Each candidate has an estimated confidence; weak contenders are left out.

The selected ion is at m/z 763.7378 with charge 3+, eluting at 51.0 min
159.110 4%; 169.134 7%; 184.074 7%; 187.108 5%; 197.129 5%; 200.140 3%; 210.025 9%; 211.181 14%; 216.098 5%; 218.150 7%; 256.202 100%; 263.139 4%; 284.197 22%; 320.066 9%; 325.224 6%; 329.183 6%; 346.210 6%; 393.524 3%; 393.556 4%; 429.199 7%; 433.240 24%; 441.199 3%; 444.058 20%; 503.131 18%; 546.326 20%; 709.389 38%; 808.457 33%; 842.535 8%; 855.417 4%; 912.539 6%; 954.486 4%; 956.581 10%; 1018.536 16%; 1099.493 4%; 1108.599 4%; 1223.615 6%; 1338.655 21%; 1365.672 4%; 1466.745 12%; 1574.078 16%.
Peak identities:
| m/z | ion |
|---|---|
| 218.15 | y2+ +AK |
| 346.21 | y3+ +Q |
| 433.24 | y4+ +S |
| 546.33 | y5+ +L |
| 709.39 | y6+ +Y |
| 808.46 | y7+ +V |
| 1108.60 | y10+ +NSV |
| 1338.66 | y12+ +DD |
| 1466.75 | y13+ +K |
| 284.20 | b2+ +(cam)-LI |
| 200.14 | y2-H2O+ |
| 329.18 | y3-NH3+ |
| 256.20 | a2+ |
| 169.13 | internal PV-CO |
| 187.11 | internal SV |
| 197.13 | internal PV |
| 216.10 | internal SQ |
| 263.14 | internal VY |
| 325.22 | internal PVK |
| 441.20 | internal VDEP |
Candidates, best first:
  (cam)-LIVDEPVKDDNSVVYLSQAK 70%
Precursor neutral mass: 2288.192 Da

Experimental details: Source organism: Schistosoma mansoni. Sample details: material: esophageal fragment; time: adult, 45 days after mouse infection. The digesting enzyme was trypsin.